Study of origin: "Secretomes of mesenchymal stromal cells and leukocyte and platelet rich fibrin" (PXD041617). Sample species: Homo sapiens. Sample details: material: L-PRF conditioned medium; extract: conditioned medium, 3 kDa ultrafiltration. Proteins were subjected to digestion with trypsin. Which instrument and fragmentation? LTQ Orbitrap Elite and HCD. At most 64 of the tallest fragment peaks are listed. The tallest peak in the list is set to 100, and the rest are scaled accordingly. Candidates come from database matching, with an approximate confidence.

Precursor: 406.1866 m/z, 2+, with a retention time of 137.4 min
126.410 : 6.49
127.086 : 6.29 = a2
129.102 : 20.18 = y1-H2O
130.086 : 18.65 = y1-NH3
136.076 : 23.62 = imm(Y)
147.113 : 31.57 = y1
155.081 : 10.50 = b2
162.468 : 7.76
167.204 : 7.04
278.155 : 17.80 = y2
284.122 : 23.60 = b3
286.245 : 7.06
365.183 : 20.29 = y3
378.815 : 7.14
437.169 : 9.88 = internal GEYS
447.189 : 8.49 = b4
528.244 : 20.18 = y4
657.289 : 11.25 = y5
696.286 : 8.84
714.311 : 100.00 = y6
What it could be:
1. PGEYSMK 0.99
Theoretical neutral mass: 810.3582 Da
Explained intensity: 88%
Backbone bonds with an ion: 6 of 6
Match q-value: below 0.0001
Protein match: Alpha-2-macroglobulin (A2M, P01023)
Location: 1309-1315
Neutral mass: 810.359 Da
Peptide ends: one end was not made by the enzyme
Residues the ladder does not order: none